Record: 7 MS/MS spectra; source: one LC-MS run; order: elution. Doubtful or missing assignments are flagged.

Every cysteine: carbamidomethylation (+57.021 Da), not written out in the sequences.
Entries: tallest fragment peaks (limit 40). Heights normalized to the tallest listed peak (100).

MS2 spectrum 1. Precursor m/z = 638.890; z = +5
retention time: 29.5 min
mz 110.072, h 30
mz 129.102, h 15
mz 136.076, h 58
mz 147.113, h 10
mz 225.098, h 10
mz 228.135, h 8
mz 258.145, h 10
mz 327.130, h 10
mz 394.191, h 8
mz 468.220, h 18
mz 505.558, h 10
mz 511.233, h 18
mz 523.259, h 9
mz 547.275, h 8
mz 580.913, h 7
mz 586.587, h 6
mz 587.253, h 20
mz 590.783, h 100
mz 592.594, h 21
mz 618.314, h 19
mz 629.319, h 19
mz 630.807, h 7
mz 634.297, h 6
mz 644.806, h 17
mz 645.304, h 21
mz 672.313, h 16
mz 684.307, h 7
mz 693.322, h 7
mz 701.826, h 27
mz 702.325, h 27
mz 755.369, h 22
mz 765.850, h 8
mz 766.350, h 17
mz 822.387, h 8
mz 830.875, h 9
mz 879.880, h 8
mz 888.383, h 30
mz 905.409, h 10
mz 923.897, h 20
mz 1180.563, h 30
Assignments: 110.07 (imm(H)); 129.10 (y1-H2O); 136.08 (imm(Y)); 147.11 (y1); 225.10 (b2); 258.15 (y2-H2O); 327.13 (int PDN); 394.19 (y11 3+); 468.22 (b12 3+); 511.23 (b13 3+); 523.26 (b9 2+); 547.28 (y5); 590.78 (y11 2+); 592.59 (b15 3+); 618.31 (y6); 634.30 (int PDNVHA); 644.81 (b11 2+); 645.30 (b11 2+ 13C); 672.31 (y12 2+); 693.32 (b12-NH3 2+); 701.83 (b12 2+); 702.33 (b12 2+ 13C); 755.37 (y7); 766.35 (b13 2+); 830.88 (b14 2+); 879.88 (b15-NH3 2+); 888.38 (b15 2+); 905.41 (b24 3+); 923.90 (b16 2+); 1180.56 (y11)
Call: HSLEGHLRDENNEEDAYPDNVHAAAEEK isolated at M+1 [90%]
Theoretical neutral mass: 3188.4031 Da
Taxon: Homo sapiens

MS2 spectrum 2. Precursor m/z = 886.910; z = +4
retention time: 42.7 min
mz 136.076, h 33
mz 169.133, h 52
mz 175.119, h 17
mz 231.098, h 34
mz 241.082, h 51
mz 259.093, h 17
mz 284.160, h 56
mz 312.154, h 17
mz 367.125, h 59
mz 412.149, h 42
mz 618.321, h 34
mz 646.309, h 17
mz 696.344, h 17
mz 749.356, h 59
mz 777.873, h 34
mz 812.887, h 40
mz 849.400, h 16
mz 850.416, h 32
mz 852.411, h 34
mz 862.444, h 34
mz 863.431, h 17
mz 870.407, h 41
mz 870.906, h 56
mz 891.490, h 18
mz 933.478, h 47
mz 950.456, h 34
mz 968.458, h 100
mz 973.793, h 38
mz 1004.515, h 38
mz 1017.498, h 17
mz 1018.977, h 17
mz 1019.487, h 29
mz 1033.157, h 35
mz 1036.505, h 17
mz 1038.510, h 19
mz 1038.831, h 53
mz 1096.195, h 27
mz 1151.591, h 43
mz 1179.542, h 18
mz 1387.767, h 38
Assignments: 136.08 (imm(Y)); 175.12 (y1); 231.10 (a2); 241.08 (b2-H2O); 259.09 (b2); 312.15 (int PVD); 412.15 (b4-H2O); 618.32 (y5); 749.36 (y6); 812.89 (y15 2+); 862.44 (y7); 870.41 (y16 2+); 870.91 (y16 2+ 13C); 933.48 (y8); 968.46 (y18 2+); 1004.52 (y9); 1018.98 (y19 2+); 1019.49 (y19 2+ 13C); 1038.83 (y30 3+)
Call: EEGNPVASLGHSEAETPVDAYSNGQAALMGEKER isolated at M+1 [30%]; EEGN[Deamidated]PVASLGHSEAETPVDAYSNGQAALMGEKER [30%]; EEGNPVASLGHSEAETPVDAYSN[Deamidated]GQAALMGEKER [25%]
Taxon: Homo sapiens

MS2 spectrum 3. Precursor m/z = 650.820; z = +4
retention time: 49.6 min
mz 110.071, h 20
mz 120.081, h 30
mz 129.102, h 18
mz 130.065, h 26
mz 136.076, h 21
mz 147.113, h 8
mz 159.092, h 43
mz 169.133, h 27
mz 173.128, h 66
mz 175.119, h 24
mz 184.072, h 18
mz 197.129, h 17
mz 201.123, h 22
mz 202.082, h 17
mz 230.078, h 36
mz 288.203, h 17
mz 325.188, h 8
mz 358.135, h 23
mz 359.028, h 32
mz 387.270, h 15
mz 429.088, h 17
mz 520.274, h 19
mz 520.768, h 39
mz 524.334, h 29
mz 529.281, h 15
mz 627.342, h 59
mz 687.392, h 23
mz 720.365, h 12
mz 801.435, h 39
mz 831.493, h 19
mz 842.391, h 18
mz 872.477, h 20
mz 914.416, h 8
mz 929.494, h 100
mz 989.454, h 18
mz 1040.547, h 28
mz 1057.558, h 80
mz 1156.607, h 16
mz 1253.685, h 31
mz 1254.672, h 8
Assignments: 110.07 (imm(H)); 120.08 (imm(F)); 136.08 (imm(Y)); 159.09 (imm(W)); 169.13 (int PV-CO); 173.13 (int LS-CO); 175.12 (y1); 197.13 (int PV); 201.12 (int LS); 202.08 (a2); 230.08 (b2); 288.20 (y2); 325.19 (int PVQ); 358.14 (b3); 387.27 (y3); 520.77 (y9-NH3 2+); 524.33 (y4); 529.28 (y9 2+); 627.34 (y11 2+); 687.39 (y5); 801.44 (y6); 872.48 (y7); 929.49 (y8); 1057.56 (y9); 1156.61 (y10); 1253.69 (y11)
Call: NDQFGLSHFNWPVQGANYHVLR isolated at M+1 [85%]
Theoretical neutral mass: 2598.2516 Da
Taxon: Homo sapiens

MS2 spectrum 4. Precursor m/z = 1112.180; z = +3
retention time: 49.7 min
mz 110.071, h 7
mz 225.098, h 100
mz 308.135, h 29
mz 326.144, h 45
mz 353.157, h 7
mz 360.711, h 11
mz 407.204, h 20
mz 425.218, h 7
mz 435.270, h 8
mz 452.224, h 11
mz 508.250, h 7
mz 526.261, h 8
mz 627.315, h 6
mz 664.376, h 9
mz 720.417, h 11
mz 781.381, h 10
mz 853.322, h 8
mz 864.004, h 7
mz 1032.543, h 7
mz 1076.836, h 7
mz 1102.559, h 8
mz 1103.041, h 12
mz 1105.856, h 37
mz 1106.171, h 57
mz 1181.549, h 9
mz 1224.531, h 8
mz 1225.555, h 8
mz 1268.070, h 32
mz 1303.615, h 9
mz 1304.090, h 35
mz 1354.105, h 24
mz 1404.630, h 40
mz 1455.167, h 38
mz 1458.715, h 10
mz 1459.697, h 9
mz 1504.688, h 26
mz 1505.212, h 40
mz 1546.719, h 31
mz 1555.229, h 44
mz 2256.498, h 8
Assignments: 110.07 (imm(H)); 225.10 (b2); 308.14 (b3-H2O); 326.14 (b3); 360.71 (y5 2+); 407.20 (b4-H2O); 425.22 (b4); 435.27 (y3); 508.25 (b5-H2O); 526.26 (b5); 627.32 (b6); 720.42 (y5); 781.38 (b8-H2O); 1105.86 (precursor-H2O 3+); 1106.17 (precursor-NH3 3+); 1268.07 (y22 2+); 1303.62 (y23 2+); 1354.11 (y24 2+); 1404.63 (y25 2+); 1455.17 (y26 2+); 1459.70 (y12-H2O); 1504.69 (y27 2+); 1546.72 (y13-H2O); 1555.23 (y28 2+)
Call: SHTVTTTASSFAENFSTSSSSFAYDREFLR isolated at M+1 [90%]
Theoretical neutral mass: 3332.5222 Da
Taxon: Homo sapiens

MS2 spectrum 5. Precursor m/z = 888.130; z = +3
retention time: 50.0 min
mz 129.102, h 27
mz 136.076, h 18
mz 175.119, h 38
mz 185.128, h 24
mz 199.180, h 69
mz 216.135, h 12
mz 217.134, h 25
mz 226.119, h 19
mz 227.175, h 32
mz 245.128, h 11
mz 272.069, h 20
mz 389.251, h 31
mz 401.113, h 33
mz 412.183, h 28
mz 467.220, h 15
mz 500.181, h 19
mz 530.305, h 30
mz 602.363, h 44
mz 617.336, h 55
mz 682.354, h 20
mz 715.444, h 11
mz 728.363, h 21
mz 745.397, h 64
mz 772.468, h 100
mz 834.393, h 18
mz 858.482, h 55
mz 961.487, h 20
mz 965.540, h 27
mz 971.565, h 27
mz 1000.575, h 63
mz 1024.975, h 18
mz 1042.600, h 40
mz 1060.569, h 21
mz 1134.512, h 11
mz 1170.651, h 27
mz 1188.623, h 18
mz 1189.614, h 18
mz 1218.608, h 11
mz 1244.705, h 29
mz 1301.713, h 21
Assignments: 136.08 (imm(Y)); 175.12 (y1); 199.18 (a2); 217.13 (int PF-CO); 227.18 (b2); 245.13 (int PF); 389.25 (y3); 602.36 (y5); 715.44 (y6); 772.47 (y7); 1000.58 (y9); 1060.57 (b9); 1189.61 (b10); 1218.61 (y22 2+); 1244.71 (y11); 1301.71 (y12)
Call: LIYADKQEVQ[Deamidated]GDGPFLDGINVTIR [95%]
Theoretical neutral mass: 2661.3650 Da
Taxon: Homo sapiens

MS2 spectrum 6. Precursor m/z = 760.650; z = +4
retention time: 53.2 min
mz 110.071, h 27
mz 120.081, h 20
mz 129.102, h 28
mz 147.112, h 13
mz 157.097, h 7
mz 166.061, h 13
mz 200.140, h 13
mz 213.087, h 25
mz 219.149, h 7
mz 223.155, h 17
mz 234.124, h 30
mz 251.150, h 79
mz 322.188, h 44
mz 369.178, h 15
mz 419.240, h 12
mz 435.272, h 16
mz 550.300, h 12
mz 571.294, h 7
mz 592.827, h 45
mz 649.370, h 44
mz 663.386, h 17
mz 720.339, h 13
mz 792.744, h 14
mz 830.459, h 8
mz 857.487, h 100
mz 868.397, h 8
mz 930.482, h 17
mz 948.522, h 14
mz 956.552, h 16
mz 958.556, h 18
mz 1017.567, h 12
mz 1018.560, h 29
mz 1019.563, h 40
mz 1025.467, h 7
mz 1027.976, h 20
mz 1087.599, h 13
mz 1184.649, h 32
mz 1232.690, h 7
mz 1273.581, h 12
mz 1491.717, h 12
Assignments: 110.07 (imm(H)); 120.08 (imm(F)); 129.10 (y1-H2O); 147.11 (y1); 213.09 (int DP); 223.16 (a2); 251.15 (b2); 322.19 (b3); 435.27 (b4); 571.29 (b10 2+); 592.83 (y10 2+); 649.37 (y11 2+); 663.39 (b6); 830.46 (y7); 930.48 (y24 3+); 958.56 (y8); 1087.60 (y9); 1184.65 (y10)
Call: LHAIIDPN[Deamidated]HEIEFPDIPEKDLQDVLK [45%]; LHAIIDPNHEIEFPDIPEKDLQDVLK isolated at M+1 [40%]
Taxon: Homo sapiens

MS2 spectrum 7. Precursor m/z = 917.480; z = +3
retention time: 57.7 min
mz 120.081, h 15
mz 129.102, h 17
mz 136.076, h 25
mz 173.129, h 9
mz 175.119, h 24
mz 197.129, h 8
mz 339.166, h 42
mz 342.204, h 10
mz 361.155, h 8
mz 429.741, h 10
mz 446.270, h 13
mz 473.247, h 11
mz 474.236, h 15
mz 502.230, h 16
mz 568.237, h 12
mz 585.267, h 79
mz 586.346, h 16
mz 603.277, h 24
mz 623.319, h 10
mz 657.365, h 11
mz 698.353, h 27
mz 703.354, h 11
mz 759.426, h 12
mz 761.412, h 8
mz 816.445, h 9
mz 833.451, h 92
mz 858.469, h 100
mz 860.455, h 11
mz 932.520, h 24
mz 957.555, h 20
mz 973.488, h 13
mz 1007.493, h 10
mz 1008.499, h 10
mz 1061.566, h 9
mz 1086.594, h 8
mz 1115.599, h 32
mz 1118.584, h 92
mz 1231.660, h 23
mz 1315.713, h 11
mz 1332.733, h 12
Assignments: 136.08 (imm(Y)); 175.12 (y1); 429.74 (y8 2+); 446.27 (y4); 761.41 (y7); 858.47 (y8); 957.56 (y9); 973.49 (b9); 1086.59 (b10); 1115.60 (y11); 1231.66 (b11-H2O); 1315.71 (y13)
Call: YGVSPENIILYGQ[Deamidated]SIGTVPTVDLASR [70%]; YGVSPENIILYGQSIGTVPTVDLASR isolated at M+1 [15%]
Taxon: Homo sapiens

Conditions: The specimen is from Homo sapiens. Protease for the digest: trypsin. Fragmentation was carried out by HCD.